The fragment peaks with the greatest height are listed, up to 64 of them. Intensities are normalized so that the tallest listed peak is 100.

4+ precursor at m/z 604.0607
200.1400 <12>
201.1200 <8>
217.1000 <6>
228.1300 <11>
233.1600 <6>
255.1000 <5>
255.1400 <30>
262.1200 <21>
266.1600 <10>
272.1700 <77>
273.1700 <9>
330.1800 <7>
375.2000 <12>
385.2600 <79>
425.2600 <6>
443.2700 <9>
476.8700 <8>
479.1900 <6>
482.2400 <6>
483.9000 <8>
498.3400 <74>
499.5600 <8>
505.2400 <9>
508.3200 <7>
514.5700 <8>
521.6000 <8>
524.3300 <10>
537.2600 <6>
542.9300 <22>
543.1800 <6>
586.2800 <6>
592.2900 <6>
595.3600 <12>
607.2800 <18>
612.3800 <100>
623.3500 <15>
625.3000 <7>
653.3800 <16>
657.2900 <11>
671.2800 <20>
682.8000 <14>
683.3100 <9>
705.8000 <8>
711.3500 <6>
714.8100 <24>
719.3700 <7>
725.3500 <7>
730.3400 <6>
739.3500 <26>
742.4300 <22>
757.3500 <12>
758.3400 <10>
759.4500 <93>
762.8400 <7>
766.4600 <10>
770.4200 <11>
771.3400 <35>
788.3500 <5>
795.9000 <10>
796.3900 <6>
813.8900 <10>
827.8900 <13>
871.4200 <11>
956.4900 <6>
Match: [Acetyl]-M[Oxidation]ESHKPSTNKDDLIFNIIPR (near certain)
PTMs: acetylation on the N-terminus and oxidation on M1
Molecular formula: C105H169N29O34S
Theoretical neutral mass: 2412.2107 Da
Precursor error: +1.2 ppm
Share of listed intensity explained: 62%
Bond coverage: 10 of 19
Precursor neutral mass: 2412.214 Da
Residues whose order the peaks leave open: M1-H4, P6-D11, P19-R20
Identified fragments:
* 262.1200 = internal FN
* 266.1600 = internal HK
* 272.1700 = y2
* 375.2000 = internal IFN
* 385.2600 = y3
* 476.8700 = b12+++
* 479.1900 = b4-CH4SO
* 498.3400 = y4
* 514.5700 = b13+++
* 543.1800 = b4
* 595.3600 = y5-NH3
* 607.2800 = b5-CH4SO
* 612.3800 = y5
* 657.2900 = b11++
* 671.2800 = b5
* 705.8000 = b12-H2O++
* 714.8100 = b12++
* 742.4300 = y6-NH3
* 759.4500 = y6
* 762.8400 = b13-NH3++
* 771.3400 = b13++
* 827.8900 = b14++

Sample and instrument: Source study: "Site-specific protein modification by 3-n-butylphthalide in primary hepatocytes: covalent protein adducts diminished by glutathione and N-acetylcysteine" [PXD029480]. Derived from Rattus norvegicus. The digesting enzyme was trypsin. For these measurements the instrument was Q Exactive HF-X.